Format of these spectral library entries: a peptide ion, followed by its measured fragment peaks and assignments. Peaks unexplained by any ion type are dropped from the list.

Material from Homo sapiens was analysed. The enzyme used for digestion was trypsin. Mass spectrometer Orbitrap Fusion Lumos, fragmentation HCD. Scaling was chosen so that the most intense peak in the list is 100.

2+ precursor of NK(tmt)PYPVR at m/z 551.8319
(158.0925,5.2) "y1-NH3"
(169.1338,16.4) "int. PV-CO"
(175.1191,72.9) "y1"
(197.1287,12.2) "int. PV"
(230.1706,43.9) "cleaved tag"
(233.1288,11.4) "int. PY-CO"
(257.1611,6.2) "y2-NH3"
(261.1242,10.8) "int. PY"
(354.2151,60.2) "y3-NH3"
(358.1749,2.4) "int. PYP"
(366.7168,2.9) "b4²⁺"
(371.2411,16.1) "y3"
(415.2440,6.3) "b5²⁺"
(444.3148,15.8) "a2"
(455.2842,8.3) "b2-NH3"
(457.2444,3.4) "int. PYPV"
(472.3095,100.0) "b2"
(494.8118,10.8) "y6²⁺"
(517.2786,5.3) "y4-NH3"
(534.3082,4.9) "y4"
(542.8267,6.7) "parent-H2O²⁺"
(543.3205,55.6) "parent-NH3²⁺"
(569.3616,7.1) "b3"
(614.3312,15.2) "y5-NH3"
(618.3782,2.9) "int. K(tmt)PY"
(631.3572,54.6) "y5"
(704.4299,30.7) "a4"
(715.3996,6.5) "b4-NH3"
(732.4258,47.7) "b4"
(829.4764,7.5) "b5"
Confidence in the match: very strong